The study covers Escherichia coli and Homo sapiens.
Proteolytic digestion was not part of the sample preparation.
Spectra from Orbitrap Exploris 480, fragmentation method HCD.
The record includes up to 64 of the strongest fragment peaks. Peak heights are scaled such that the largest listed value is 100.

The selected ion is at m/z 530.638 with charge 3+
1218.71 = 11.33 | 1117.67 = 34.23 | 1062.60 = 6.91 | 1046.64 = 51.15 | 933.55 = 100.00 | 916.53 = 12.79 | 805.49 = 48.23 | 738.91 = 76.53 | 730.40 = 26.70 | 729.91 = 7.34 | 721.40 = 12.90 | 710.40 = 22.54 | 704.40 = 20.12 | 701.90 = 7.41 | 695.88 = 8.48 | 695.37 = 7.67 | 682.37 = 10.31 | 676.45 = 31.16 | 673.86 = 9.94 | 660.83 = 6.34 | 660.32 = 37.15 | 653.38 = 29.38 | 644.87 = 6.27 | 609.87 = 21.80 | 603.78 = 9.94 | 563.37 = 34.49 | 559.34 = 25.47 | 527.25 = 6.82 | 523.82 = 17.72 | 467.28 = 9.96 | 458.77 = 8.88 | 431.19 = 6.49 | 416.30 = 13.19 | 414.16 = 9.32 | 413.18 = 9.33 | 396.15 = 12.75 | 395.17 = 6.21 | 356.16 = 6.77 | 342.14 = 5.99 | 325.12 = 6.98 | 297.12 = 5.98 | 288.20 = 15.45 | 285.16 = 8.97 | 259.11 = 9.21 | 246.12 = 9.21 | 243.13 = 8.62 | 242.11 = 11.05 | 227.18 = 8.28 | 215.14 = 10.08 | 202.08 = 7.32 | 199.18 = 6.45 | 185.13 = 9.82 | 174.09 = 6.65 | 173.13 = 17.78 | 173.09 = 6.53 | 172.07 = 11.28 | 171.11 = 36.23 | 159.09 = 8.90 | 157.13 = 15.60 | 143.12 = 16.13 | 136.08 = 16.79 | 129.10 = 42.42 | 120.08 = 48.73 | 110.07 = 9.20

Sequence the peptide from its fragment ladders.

For precursor m/z 530.638 and charge 3+: neutral mass 1588.892 Da.

y series, C-terminal residue first, counted from water plus a proton (19.018):
y2 288.20: +269.18 = possibly L/I + R (order not shown)
y3 416.30: +128.10 = K
y4 563.37: +147.07 = F
y5 676.45: +113.08 = L/I
y6 805.49: +129.04 = E
y7 933.55: +128.06 = Q
y8 1046.64: +113.09 = L/I
y9 1117.67: +71.03 = A
y10 1218.71: +101.04 = T
From the end of the y ladder to the whole peptide (MH+): 371.19 = an open gap

b fragments, read from the N-terminus, starting with one proton (1.007):
b2 171.11: +170.10 = possibly A + V, or G + L/I (order not shown)
b3 285.16: +114.05 = N

The complement of y 1218.71 lies 87.04 from b 285.16: S

Reading, N- to C-terminus: <170.10>NSTALQELFK<269.18> (unresolved stretches are given as masses). L is written for L/I.

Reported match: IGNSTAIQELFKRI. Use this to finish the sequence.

IG accounts for the 170.10 gap (calc. 170.106).
RI accounts for the 269.18 gap (calc. 269.185).
The peptide's calculated mass is 1588.894 Da.

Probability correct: 99%
Peak annotations: 120.08 = imm F, 143.12 = a2, 157.13 = int(AI-CO), 171.11 = b2, 172.07 = int(GN), 173.09 = int(TA), 174.09 = int(NS-CO), 185.13 = int(AI), 202.08 = int(NS), 215.14 = int(EL-CO), 243.13 = int(EL), 259.11 = int(GNS), 285.16 = b3, 288.20 = y2, 416.30 = y3, 458.77 = y7-NH3^2, 467.28 = y7^2, 523.82 = y8^2, 559.34 = y9^2, 563.37 = y4, 609.87 = y10^2, 644.87 = y11-NH3^2, 653.38 = y11^2, 676.45 = y5, 701.90 = y12-NH3^2, 710.40 = y12^2, 721.40 = b13-NH3^2, 729.91 = b13^2, 730.40 = y13-NH3^2, 738.91 = y13^2, 805.49 = y6, 916.53 = y7-NH3, 933.55 = y7, 1046.64 = y8, 1117.67 = y9, 1218.71 = y10